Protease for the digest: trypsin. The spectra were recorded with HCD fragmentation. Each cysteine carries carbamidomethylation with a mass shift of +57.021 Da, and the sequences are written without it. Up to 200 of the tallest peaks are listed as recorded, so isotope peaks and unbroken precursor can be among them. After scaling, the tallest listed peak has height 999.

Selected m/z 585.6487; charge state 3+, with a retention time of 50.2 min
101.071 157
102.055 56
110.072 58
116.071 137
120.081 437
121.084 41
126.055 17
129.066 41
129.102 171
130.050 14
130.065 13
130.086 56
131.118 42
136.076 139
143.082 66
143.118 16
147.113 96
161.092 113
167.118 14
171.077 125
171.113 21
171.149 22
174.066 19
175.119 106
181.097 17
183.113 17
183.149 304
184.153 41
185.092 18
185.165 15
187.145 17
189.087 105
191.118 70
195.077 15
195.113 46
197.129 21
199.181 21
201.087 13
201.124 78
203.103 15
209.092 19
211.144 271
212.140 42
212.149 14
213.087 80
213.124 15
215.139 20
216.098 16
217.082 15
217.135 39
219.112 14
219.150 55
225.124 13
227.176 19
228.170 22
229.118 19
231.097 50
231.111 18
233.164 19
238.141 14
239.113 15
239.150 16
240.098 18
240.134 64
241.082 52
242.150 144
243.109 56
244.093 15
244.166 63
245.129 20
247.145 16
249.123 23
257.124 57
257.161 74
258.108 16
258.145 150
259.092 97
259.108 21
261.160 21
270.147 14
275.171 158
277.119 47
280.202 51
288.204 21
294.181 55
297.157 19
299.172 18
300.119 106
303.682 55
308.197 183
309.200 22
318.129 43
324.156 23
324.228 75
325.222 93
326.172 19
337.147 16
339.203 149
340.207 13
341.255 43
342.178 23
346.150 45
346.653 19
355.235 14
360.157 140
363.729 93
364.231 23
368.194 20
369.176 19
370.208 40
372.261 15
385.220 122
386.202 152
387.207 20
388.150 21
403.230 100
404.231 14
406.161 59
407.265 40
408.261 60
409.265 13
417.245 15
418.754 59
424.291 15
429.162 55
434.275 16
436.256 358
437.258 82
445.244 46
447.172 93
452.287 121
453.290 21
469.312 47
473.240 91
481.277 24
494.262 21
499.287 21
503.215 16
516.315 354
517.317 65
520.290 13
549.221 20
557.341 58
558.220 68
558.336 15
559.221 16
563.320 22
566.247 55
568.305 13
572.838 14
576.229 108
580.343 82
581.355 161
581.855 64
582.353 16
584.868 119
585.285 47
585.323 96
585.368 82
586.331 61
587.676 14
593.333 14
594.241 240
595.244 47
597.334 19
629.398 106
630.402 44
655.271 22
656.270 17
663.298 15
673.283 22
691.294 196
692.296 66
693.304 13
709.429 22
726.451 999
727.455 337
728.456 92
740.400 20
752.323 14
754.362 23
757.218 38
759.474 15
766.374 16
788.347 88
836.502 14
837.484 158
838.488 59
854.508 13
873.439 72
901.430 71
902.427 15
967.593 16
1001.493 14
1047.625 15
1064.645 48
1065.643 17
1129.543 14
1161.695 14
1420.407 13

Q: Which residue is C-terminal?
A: Lysine (K)

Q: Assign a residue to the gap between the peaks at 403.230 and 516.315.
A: The step is 113.085; leucine or isoleucine (L/I) has residue mass 113.084 and matches it.

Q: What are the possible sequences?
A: STEEFPPLQPILQQK [near certain]

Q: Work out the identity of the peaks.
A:
147.11: y1
275.17: y2
403.23: y3
516.32: y4
629.40: y5
726.45: y6
363.73: y6 2+
854.51: y7
967.59: y8
1064.65: y9
1161.70: y10
581.36: y10 2+
189.09: b2
318.13: b3
447.17: b4
594.24: b5
691.29: b6
788.35: b7
901.43: b8
129.10: y1-H2O
130.09: y1-NH3
257.16: y2-H2O
258.15: y2-NH3
385.22: y3-H2O
386.20: y3-NH3
499.29: y4-NH3
709.43: y6-NH3
837.48: y7-NH3
1047.63: y9-NH3
572.84: y10-NH3 2+
171.08: b2-H2O
300.12: b3-H2O
429.16: b4-H2O
576.23: b5-H2O
673.28: b6-H2O
161.09: a2
566.25: a5
663.30: a6
873.44: a8
167.12: int PP-CO
183.15: int PL-CO
195.11: int PP
199.18: int IL-CO
203.10: int TE-CO
211.14: int PL
213.09: int TE-H2O
217.14: int FP-CO
227.18: int IL
231.10: int TE
241.08: int EE-H2O
242.15: int LQ
245.13: int FP
249.12: int EF-CO
257.12: int QQ
259.09: int EE
259.11: int EF-H2O
277.12: int EF
308.20: int PPL
324.23: int PIL
339.20: int PLQ
342.18: int FPP
355.24: int ILQ
370.21: int LQQ
388.15: int EEF-H2O
406.16: int EEF
436.26: int PPLQ
452.29: int LQPI
503.22: int EEFP
580.34: int PILQQ
101.07: imm(Q)
102.06: imm(E)
120.08: imm(F)
121.08: imm(F) 13C
184.15: int PL-CO 13C
212.15: int PL 13C
309.20: int PPL 13C
340.21: int PLQ 13C
364.23: y6 2+ 13C
387.21: y3-NH3 13C
404.23: y3 13C
437.26: int PPLQ 13C
453.29: int LQPI 13C
517.32: y4 13C
581.86: y10 2+ 13C
582.35: y10 2+ 13C2
595.24: b5 13C
630.40: y5 13C
692.30: b6 13C
693.30: b6 13C2
727.46: y6 13C
728.46: y6 13C2
838.49: y7-NH3 13C
902.43: b8 13C
1065.64: y9 13C

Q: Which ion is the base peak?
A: The annotation at m/z 726.451 is y6, which stands for the last 6 residues (PILQQK), charge 1+.